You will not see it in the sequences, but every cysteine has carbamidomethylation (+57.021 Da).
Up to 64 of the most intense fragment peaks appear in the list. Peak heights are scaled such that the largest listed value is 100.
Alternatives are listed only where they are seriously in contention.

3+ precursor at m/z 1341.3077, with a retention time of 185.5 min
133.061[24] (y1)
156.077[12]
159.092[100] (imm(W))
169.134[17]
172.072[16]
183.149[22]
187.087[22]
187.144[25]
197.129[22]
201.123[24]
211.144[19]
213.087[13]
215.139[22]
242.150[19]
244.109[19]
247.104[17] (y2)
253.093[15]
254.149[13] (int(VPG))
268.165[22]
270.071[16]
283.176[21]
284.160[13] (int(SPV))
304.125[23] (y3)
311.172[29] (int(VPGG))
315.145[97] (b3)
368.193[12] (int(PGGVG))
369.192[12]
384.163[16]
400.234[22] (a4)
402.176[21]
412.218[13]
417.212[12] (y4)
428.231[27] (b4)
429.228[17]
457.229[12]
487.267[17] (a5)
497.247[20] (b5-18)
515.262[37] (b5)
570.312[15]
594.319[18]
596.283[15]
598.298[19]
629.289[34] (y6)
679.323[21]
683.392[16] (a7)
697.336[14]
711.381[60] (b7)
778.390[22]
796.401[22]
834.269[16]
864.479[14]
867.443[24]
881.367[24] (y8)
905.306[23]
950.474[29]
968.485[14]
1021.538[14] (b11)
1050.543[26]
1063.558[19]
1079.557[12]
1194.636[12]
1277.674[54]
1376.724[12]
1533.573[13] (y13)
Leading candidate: AGWISPVPGGVGPMTVATLIQNTLQACEEYHDPDIGNN
Confidence: high, 90%
Other possibilities: n/a
Mods: only the fixed ones
Bond coverage: 12 of 37
Protein match: Bifunctional protein FolD (folD, B4F1G5)
Protein positions: 253-290
Taxon: Proteus mirabilis
Precursor neutral mass: 4020.901 Da

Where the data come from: Organisms in this study: Candida albicans and Proteus mirabilis HI4320. Sample details: strain: HI4320; medium: KBM cell culture medium; treatment: none (unconditioned medium); time: 5 h. Proteins were proteolysed with trypsin. MS used: Q Exactive HF.